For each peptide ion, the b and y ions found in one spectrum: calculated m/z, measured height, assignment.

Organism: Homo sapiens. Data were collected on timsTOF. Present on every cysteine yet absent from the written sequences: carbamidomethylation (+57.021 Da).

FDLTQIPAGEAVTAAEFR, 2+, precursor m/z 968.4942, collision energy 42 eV
```
263.103: 174 b2
322.187: 208 y2
376.187: 409 b3
451.230: 254 y3
477.234: 105 b4
522.267: 133 y4
593.304: 183 y5
605.293: 464 b5
694.352: 82 y6
718.377: 999 b6
793.420: 235 y7
815.430: 69 b7
864.457: 171 y8
886.467: 107 b8
943.488: 220 b9
993.500: 96 y9
1050.521: 128 y10
1072.531: 101 b10
1121.559: 123 y11
1143.568: 105 b11
1218.611: 869 y12
1242.636: 114 b12
1331.695: 133 y13
1414.721: 80 b14
1459.754: 226 y14
```

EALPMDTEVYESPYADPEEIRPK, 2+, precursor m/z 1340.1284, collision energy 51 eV
```
400.267: 576 y3
657.291: 619 b6
868.489: 999 y7
887.382: 977 b8
986.450: 608 b9
1314.669: 423 y11
```

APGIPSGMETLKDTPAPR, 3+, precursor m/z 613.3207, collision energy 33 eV
```
226.119: 63 b3
339.203: 223 b4
392.719: 94 y7 2+
440.262: 152 y4
449.261: 111 y8 2+
499.785: 192 y9 2+
523.287: 59 b6
541.309: 318 y5
564.306: 121 y10 2+
629.827: 91 y11 2+
656.336: 165 y6
658.337: 139 y12 2+
701.853: 180 y13 2+
750.380: 999 y14 2+
784.431: 210 y7
806.922: 78 y15 2+
835.433: 81 y16 2+
840.392: 128 b9
883.959: 115 y17 2+
897.515: 101 y8
941.440: 121 b10
998.563: 166 y9
1054.524: 53 b11
1127.605: 74 y10
1258.646: 75 y11
1297.646: 75 b13
1315.667: 41 y12
1402.699: 26 y13
```

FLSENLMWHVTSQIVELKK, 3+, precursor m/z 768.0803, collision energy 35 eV
```
261.160: 551 b2
275.208: 451 y2
348.192: 280 b3
388.292: 312 y3
477.234: 192 b4
517.334: 376 y4
523.316: 316 y9 2+
572.850: 412 y10 2+
579.774: 512 b9 2+
591.277: 408 b5
616.403: 328 y5
629.308: 240 b10 2+
641.380: 176 y11 2+
704.361: 316 b6
729.487: 240 y6
734.420: 388 y12 2+
787.377: 392 b13 2+
799.940: 703 y13 2+
856.482: 236 y14 2+
913.503: 416 y15 2+
944.578: 116 y8
957.975: 456 b16 2+
978.025: 416 y16 2+
1014.517: 328 b17 2+
1021.481: 268 b8
1021.541: 999 y17 2+
1045.625: 224 y9
1078.083: 476 y18 2+
1078.564: 212 b18 2+
1144.694: 292 y10
1158.540: 168 b9
1281.753: 148 y11
1358.656: 148 b11
1467.832: 304 y12
```